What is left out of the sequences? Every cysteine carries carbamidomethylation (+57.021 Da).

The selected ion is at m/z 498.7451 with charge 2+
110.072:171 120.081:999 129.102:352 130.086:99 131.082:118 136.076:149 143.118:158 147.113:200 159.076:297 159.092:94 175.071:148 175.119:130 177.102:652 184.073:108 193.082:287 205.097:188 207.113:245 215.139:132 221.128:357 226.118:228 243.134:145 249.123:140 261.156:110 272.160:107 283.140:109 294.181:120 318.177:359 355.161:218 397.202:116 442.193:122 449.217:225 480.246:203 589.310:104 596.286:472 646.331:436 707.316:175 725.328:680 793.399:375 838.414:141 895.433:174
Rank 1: TGIEFMGNK
Reliability: high, 99%
Modified residues: none
Molecular formula: C43H69N11O14S
Precursor error: +1.0 ppm
Explained intensity: 50%
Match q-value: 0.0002
Protein: Concanavalin A-like lectin/glucanase, subgroup (A0A0F7SFR5)
Precursor neutral mass: 995.476 Da
Order not fixed by the main ion series: none
Explained peaks: 147.11 = y1; 261.16 = y2; 318.18 = y3; 449.22 = y4; 596.29 = y5; 725.33 = y6; 838.41 = y7; 895.43 = y8; 159.08 = b2; 272.16 = b3; 129.10 = y1-H2O; 130.09 = y1-NH3; 707.32 = y6-H2O; 131.08 = a2; 215.14 = internal IE-CO; 243.13 = internal IE; 120.08 = immonium F

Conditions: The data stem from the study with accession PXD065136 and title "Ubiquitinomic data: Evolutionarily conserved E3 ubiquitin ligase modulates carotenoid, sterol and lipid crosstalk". The sample comes from Phaffia rhodozyma. Sample conditions: strain: CBS 6938; genotype: wild type; material: cells; time: 12 h culture; extract: K-ε-GG ubiquitin remnant peptide enrichment. The proteins had been digested by trypsin. Measured on Q Exactive HF-X (HCD).